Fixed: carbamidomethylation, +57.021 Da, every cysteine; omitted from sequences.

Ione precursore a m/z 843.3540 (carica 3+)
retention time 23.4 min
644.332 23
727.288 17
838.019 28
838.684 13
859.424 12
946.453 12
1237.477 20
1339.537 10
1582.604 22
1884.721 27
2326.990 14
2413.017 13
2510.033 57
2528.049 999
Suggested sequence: DSHFHHGSCTATDESTNPWWR
Probability correct: 90%
PTMs: only the fixed ones | Chemical formula: C108H146N34O36S | Theoretical neutral mass: 2527.0360 Da | Mass error: +1.7 ppm | Intensity explained: 90% | Cleavages seen: 6 of 20 | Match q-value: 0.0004 | Residues the ladder does not order: S2-A11, T12-D13, T16-N17, P18-R21
Peak assignments:
ion	m/z
y4	644.332
y6	859.424
y7	946.453
y20	2413.017
b11	1237.477
b13++	727.288
b14	1582.604
b17	1884.721
precursor	2528.049

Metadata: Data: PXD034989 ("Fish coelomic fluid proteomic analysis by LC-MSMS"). Experimental condition: organism: Oncorhynchus mykiss. Digestion: trypsin. Data were collected on timsTOF Pro.